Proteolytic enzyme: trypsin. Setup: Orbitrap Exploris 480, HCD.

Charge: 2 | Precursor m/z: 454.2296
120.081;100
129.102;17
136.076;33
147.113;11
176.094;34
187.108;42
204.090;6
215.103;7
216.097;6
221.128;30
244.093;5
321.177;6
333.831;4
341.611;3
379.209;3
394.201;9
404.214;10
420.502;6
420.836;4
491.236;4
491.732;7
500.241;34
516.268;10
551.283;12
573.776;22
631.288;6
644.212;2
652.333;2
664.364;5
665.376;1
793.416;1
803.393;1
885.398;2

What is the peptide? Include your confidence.
NELFDAAK (high)

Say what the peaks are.
120.081: F immonium, 129.102: y(1)-H2O, 147.113: y(1), 216.097: a(2), 244.093: b(2), 404.214: y(4), 551.283: y(5), 664.364: y(6), 793.416: y(7)

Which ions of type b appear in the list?
b2.